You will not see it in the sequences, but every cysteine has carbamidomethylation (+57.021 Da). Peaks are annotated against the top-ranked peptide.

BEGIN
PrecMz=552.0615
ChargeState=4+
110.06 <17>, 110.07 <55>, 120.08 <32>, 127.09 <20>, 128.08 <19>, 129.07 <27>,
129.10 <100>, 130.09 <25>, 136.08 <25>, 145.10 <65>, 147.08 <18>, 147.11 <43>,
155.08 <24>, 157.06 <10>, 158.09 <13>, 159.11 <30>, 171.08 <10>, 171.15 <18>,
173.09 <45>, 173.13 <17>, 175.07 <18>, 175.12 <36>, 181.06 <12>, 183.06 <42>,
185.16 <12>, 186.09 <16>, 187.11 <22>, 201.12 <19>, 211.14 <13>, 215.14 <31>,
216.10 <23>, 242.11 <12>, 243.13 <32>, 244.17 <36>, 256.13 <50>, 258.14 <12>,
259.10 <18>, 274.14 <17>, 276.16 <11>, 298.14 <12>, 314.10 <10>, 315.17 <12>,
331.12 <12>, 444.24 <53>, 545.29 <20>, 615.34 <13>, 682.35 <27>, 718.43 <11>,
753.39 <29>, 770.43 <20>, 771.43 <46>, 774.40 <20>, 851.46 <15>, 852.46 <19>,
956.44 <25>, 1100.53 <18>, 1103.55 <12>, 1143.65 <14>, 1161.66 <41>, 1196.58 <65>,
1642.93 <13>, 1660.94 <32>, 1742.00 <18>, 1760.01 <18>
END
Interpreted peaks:
- 110.07: immonium H
- 129.10: y1-H2O
- 130.09: y1-NH3
- 145.10: a2
- 147.11: y1
- 155.08: b2-H2O
- 173.09: b2
- 242.11: b3-H2O
- 256.13: internal-SSV-H2O
- 258.14: y2-H2O
- 259.10: internal-SNG
- 274.14: internal-SSV
- 276.16: y2
- 298.14: internal-PAE
- 444.24: y4
- 545.29: b6
- 682.35: y6
- 753.39: y7
- 852.46: y8
- 1143.65: y11-H2O
- 1161.66: y11
- 1642.93: b17-H2O
- 1660.94: b17
- 1742.00: y17-H2O
- 1760.01: y17
Putative peptide: ATSSVVSNGLKPLVVAHTPAEK
Match confidence: 99%
Calculated monoisotopic mass: 2204.2165 Da | Error: +0.2 ppm | Cleavages seen: 11 of 21 | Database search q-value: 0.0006 | Measured neutral mass: 2204.217 Da

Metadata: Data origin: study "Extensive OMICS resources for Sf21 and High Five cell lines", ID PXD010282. The study covers Spodoptera frugiperda and Trichoplusia ni. Recorded for this sample: strain: Sf21; material: cells; extract: tryptic peptides, high pH reversed-phase prefractionated; method: MaxQuant Andromeda peak list, HCD FTMS. The proteins were cleaved with trypsin. These are deconvoluted peaks, so an ion of higher charge, the precursor included, can appear at its 1+ m/z.